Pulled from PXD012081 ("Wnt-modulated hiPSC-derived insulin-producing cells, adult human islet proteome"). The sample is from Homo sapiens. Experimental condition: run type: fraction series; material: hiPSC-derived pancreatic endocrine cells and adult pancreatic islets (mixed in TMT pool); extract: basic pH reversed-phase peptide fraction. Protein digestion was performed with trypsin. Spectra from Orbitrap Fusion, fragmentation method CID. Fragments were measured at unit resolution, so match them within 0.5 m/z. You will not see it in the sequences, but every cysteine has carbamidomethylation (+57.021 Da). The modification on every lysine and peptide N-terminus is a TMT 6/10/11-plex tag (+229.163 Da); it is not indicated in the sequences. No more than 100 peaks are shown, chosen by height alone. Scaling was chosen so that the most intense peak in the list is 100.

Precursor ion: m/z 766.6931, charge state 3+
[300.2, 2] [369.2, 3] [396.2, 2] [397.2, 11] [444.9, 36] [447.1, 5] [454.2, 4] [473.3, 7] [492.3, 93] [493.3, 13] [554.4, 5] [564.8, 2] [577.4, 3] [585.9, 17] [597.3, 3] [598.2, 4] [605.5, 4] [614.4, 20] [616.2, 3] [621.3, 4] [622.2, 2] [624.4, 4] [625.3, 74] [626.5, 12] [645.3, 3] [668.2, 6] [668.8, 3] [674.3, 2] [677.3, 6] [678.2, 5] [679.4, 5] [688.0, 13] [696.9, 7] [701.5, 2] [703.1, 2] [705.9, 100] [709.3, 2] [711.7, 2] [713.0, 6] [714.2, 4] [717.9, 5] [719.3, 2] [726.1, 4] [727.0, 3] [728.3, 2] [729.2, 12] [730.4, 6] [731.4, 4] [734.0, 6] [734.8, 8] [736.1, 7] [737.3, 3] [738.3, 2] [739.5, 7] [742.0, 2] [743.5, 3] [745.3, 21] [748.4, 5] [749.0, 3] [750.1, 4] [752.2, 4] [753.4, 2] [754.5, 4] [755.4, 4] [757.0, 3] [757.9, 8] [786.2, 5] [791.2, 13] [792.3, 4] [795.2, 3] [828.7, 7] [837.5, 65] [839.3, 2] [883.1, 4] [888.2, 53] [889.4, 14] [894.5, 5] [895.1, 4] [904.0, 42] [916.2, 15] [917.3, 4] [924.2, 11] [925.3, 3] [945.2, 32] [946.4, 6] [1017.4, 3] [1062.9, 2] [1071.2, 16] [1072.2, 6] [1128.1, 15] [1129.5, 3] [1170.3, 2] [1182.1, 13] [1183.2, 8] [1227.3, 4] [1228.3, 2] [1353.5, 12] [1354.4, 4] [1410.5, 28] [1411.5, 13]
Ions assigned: 492.3 = y4, 791.2 = y7 +P[+15.9949]GE, 888.2 = y8 +P, 444.9 = y8++, 945.2 = y9 +G, 1170.3 = y11 +PQ, 585.9 = y11++, 1227.3 = y12 +G, 614.4 = y12++, 688.0 = y13++ +M[+15.9949], 752.2 = y14++ +E, 837.5 = y16++ +P[+15.9949]G, 625.3 = b5, 795.2 = b7 +P[+15.9949]G, 924.2 = b8 +E, 1071.2 = b9 +M[+15.9949], 1128.1 = b10 +G, 1353.5 = b12 +PQ, 1410.5 = b13 +G, 705.9 = b13++, 904.0 = b17++, 745.3 = b14-H2O++, 493.3 = y4 isotope, 626.5 = b5 isotope, 792.3 = y7 isotope, 889.4 = y8 isotope, 925.3 = b8 isotope, 946.4 = y9 isotope, 1072.2 = b9 isotope, 1228.3 = y12 isotope, 1354.4 = b12 isotope, 1411.5 = b13 isotope
ID: GPP[+15.9949]GAP[+15.9949]GEM[+15.9949]GPQGPP[+15.9949]GEP[+15.9949]GFR
Confidence: 65%
Neutral mass: 2297.057 Da